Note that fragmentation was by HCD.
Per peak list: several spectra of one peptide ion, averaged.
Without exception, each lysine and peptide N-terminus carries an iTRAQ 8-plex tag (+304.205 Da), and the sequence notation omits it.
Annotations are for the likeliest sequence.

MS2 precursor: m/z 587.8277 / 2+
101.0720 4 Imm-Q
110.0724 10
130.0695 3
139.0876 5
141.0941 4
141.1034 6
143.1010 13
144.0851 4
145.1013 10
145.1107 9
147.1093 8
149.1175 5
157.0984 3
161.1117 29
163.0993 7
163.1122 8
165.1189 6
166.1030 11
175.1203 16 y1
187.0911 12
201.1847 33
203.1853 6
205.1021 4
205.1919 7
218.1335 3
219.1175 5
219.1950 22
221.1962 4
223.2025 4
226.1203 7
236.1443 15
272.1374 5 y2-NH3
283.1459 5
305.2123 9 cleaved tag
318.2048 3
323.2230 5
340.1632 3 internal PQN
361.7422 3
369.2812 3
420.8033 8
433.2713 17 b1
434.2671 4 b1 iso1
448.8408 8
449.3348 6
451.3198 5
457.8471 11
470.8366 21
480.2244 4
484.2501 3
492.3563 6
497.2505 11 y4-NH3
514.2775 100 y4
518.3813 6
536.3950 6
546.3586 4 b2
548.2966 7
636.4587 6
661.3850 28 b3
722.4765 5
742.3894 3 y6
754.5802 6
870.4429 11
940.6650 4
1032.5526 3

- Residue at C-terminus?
  Arginine (R)

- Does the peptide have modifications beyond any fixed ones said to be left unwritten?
  No, nothing to report.

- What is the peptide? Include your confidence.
  QLDPQNR (0.95)